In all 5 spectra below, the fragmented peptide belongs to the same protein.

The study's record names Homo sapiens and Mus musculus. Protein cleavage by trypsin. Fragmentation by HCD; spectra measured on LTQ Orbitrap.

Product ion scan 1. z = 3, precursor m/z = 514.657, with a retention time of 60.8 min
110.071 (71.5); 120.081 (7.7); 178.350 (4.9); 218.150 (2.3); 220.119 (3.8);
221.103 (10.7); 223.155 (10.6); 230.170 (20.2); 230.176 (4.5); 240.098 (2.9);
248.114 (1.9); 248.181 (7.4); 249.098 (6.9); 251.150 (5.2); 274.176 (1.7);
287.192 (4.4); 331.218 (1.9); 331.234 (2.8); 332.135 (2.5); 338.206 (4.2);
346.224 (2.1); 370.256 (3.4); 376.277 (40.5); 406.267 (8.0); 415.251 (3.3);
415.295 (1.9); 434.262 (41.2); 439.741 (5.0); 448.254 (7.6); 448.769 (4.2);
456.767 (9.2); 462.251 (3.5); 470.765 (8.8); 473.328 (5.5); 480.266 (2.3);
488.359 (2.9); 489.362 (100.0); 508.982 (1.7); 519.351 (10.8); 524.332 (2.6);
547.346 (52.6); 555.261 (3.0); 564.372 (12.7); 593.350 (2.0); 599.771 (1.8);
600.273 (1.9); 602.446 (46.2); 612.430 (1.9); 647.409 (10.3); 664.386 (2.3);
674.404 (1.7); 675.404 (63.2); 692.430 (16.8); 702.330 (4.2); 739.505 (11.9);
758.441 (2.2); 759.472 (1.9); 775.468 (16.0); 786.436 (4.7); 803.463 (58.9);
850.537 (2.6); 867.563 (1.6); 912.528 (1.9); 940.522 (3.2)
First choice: [+229.1629]-GFLQQHILK[+229.1629] (prob. 99%)
Labelled peaks: y1 +K[+229.1629] = 376.277 | y2 +L = 489.362 | y3 +I = 602.446 | y4 +H = 739.505 | y4(2+) = 370.256 | y5 +Q = 867.563 | b1 +[+229.1629]-G = 287.192 | b2 +F = 434.262 | b3 +L = 547.346 | b4 +Q = 675.404 | b5 +Q = 803.463 | b6 +H = 940.522 | b6(2+) = 470.765 | y5-17 = 850.537 | b5-17 = 786.436 | b6-17(2+) = 462.251 | a2 = 406.267 | a3 = 519.351 | a4 = 647.409 | a5 = 775.468 | a6 = 912.528 | prec-17(3+) = 508.982 | int HI-28 = 223.155 | int HI = 251.150 | imm(H) = 110.071 | imm(F) = 120.081 | cleaved tag = 230.170

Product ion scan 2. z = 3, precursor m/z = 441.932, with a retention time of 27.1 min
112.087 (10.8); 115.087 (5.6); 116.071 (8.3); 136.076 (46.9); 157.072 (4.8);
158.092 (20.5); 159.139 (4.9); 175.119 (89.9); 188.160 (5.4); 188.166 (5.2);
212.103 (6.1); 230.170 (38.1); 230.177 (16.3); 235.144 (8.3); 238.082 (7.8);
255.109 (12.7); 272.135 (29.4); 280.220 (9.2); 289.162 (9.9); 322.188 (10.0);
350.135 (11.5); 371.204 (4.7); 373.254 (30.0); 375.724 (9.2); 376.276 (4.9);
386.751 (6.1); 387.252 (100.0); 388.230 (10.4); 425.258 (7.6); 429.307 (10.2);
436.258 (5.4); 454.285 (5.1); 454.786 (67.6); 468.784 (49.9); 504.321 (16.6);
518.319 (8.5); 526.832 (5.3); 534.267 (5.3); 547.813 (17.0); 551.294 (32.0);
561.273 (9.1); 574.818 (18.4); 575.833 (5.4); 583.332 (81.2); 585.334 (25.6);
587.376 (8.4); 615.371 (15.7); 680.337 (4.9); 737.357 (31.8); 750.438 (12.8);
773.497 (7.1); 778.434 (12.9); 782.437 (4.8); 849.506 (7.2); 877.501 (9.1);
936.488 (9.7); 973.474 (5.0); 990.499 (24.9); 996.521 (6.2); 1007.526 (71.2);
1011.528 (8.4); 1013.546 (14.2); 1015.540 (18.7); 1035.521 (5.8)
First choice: [+229.1629]-K[+229.1629]GEYVNR (prob. 99%)
Labelled peaks: y1 +R = 175.119 | y2 +N = 289.162 | y3 +V = 388.230 | y4 +Y = 551.294 | y5 +E = 680.337 | y6 +G = 737.357 | b3 +[+229.1629]-K[+229.1629]GE = 773.497 | b3(2+) = 387.252 | b4(2+) +Y = 468.784 | b5(2+) +V = 518.319 | y1-17 = 158.092 | y2-17 = 272.135 | y3-17 = 371.204 | y4-17 = 534.267 | prec-17(3+) = 436.258 | int GEY = 350.135 | imm(R-17) = 112.087 | imm(Y) = 136.076 | cleaved tag = 230.170

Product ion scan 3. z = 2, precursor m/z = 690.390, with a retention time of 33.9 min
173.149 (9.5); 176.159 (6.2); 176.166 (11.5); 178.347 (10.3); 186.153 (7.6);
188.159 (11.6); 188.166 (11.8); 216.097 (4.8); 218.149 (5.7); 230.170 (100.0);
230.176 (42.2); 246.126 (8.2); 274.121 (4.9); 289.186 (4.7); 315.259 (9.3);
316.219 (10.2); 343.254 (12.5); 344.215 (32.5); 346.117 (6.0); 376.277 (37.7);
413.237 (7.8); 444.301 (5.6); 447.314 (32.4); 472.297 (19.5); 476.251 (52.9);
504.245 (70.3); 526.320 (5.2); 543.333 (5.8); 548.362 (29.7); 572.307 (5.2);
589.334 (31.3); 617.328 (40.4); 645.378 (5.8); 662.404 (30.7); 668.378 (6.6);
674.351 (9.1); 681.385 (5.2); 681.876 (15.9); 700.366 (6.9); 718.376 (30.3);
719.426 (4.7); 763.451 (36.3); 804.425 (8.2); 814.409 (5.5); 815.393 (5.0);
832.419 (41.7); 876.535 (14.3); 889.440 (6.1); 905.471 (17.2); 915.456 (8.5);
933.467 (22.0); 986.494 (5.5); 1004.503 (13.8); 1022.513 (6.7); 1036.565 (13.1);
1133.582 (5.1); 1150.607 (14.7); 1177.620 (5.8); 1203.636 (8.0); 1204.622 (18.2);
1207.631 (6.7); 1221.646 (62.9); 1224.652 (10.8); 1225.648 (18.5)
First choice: [+229.1629]-NC[+57.0215]LTNTAK[+229.1629] (prob. 99%)
Labelled peaks: y1 +K[+229.1629] = 376.277 | y2 +A = 447.314 | y3 +T = 548.362 | y4 +N = 662.404 | y5 +T = 763.451 | y6 +L = 876.535 | y7 +C[+57.0215] = 1036.565 | b1 +[+229.1629]-N = 344.215 | b2 +C[+57.0215] = 504.245 | b3 +L = 617.328 | b4 +T = 718.376 | b5 +N = 832.419 | b6 +T = 933.467 | b7 +A = 1004.503 | y4-17 = 645.378 | b4-18 = 700.366 | b5-18 = 814.409 | b5-17 = 815.393 | b6-18 = 915.456 | b7-18 = 986.494 | a1 = 316.219 | a2 = 476.251 | a3 = 589.334 | a5 = 804.425 | a6 = 905.471 | prec-18(2+) = 681.385 | prec-17(2+) = 681.876 | int TN = 216.097 | int C[+57.0215]L-28 = 246.126 | int C[+57.0215]L = 274.121 | cleaved tag = 230.170

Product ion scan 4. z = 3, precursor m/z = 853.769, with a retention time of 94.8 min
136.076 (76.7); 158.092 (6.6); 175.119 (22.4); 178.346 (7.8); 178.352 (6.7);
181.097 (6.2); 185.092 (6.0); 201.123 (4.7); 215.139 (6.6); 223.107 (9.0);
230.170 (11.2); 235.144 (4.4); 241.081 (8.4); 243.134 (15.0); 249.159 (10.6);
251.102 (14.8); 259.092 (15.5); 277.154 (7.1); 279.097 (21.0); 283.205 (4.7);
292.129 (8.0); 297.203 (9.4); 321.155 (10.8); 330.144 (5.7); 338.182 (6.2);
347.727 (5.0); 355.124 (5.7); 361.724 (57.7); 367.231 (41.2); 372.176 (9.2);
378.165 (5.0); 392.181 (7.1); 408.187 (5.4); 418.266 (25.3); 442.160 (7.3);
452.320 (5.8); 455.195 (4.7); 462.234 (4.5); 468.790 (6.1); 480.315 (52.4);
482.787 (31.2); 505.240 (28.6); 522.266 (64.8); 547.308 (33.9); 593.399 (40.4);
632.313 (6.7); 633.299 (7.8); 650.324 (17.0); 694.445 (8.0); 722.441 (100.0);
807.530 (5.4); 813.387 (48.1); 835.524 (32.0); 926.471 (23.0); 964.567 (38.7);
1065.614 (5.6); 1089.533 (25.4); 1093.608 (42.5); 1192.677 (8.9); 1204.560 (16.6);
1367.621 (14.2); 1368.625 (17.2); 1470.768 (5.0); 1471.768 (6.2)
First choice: [+229.1629]-HILELEEVYDYLYQPSYR (prob. 99%)
Labelled peaks: y1 +R = 175.119 | y2 +Y = 338.182 | y4 +PS = 522.266 | y5 +Q = 650.324 | y6 +Y = 813.387 | y7 +L = 926.471 | y8 +Y = 1089.533 | y9 +D = 1204.560 | y10 +Y = 1367.621 | b1 +[+229.1629]-H = 367.231 | b2 +I = 480.315 | b3 +L = 593.399 | b3(2+) = 297.203 | b4 +E = 722.441 | b4(2+) = 361.724 | b5 +L = 835.524 | b5(2+) = 418.266 | b6 +E = 964.567 | b6(2+) = 482.787 | b7 +E = 1093.608 | b7(2+) = 547.308 | b8 +V = 1192.677 | b10 +YD = 1470.768 | y1-17 = 158.092 | y2-17 = 321.155 | y3-17 = 408.187 | y4-17 = 505.240 | y5-18 = 632.313 | y5-17 = 633.299 | a2 = 452.320 | a4 = 694.445 | a5 = 807.530 | a7 = 1065.614 | int PS = 185.092 | int LE-28 = 215.139 | int SY-28 = 223.107 | int EE-18 = 241.081 | int LE = 243.134 | int YL-28 = 249.159 | int SY = 251.102 | int EE = 259.092 | int YL = 277.154 | int YD = 279.097 | int YQ = 292.129 | int ELE = 372.176 | int VYD = 378.165 | int EVY = 392.181 | int YDY = 442.160 | imm(Y) = 136.076 | cleaved tag = 230.170 | y10 isotope = 1368.625 | b10 isotope = 1471.768

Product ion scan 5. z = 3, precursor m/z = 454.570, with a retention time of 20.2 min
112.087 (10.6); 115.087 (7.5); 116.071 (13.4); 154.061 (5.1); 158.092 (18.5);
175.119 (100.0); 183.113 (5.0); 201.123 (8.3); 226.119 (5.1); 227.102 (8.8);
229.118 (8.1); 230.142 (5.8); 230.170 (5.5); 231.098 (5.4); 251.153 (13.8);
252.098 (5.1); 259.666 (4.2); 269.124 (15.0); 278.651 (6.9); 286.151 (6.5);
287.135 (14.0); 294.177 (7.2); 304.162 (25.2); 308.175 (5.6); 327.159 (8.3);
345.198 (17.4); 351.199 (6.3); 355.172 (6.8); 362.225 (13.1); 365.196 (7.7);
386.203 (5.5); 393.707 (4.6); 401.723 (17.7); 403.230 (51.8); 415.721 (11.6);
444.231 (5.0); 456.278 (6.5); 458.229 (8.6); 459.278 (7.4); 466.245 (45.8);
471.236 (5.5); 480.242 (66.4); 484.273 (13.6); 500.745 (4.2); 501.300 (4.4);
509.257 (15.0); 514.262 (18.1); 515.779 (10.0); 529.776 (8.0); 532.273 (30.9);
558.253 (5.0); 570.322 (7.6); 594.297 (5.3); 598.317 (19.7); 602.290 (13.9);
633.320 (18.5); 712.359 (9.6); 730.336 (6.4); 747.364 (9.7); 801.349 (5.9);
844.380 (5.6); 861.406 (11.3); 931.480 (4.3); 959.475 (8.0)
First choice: [+229.1629]-DRNNTEVER (prob. 99%)
Labelled peaks: y1 +R = 175.119 | y2 +E = 304.162 | y3 +V = 403.230 | y4 +E = 532.273 | y5 +T = 633.320 | y6 +N = 747.364 | y7 +N = 861.406 | y8(2+) +R = 509.257 | b1 +[+229.1629]-D = 345.198 | b2 +R = 501.300 | b2(2+) = 251.153 | b3(2+) +N = 308.175 | b4(2+) +N = 365.196 | b5(2+) +T = 415.721 | b6 +E = 959.475 | b6(2+) = 480.242 | b7(2+) +V = 529.776 | b8(2+) +E = 594.297 | y1-17 = 158.092 | y2-18 = 286.151 | y2-17 = 287.135 | y3-17 = 386.203 | y4-18 = 514.262 | y6-17 = 730.336 | y7-17 = 844.380 | y8-17(2+) = 500.745 | b2-17 = 484.273 | b3-17 = 598.317 | b4-17 = 712.359 | b6-18(2+) = 471.236 | a6 = 931.480 | int EV-28 = 201.123 | int EV = 229.118 | int TE = 231.098 | imm(R-17) = 112.087 | cleaved tag = 230.170

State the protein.
E3 ubiquitin-protein ligase RNF213 (RNF213, Q63HN8, Homo sapiens).